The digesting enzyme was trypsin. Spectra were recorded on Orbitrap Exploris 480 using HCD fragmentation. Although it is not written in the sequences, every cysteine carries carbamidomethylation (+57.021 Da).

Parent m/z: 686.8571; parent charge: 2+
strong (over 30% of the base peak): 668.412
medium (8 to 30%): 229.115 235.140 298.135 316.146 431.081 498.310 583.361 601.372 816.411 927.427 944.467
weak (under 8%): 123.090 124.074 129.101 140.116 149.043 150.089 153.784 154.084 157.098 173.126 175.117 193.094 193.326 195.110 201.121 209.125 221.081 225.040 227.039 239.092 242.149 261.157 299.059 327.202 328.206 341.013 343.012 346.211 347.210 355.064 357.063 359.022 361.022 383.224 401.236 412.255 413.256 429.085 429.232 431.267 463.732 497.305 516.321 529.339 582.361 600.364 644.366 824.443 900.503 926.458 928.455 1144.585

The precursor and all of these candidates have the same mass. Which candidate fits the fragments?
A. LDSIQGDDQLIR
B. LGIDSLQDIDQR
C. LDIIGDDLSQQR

Candidate A. b and y ions matched: 9 for A, 1 for B and 3 for C.

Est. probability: 0.99
Marked peaks: 175.117 -> y1 | 201.121 -> a2 | 229.115 -> b2 | 298.135 -> b3-H2O | 316.146 -> b3 | 401.236 -> a4 | 429.232 -> b4 | 463.732 -> y8-H2O^2+ | 529.339 -> y4 | 644.366 -> y5 | 816.411 -> y7 | 926.458 -> y8-H2O | 944.467 -> y8 | 1144.585 -> y10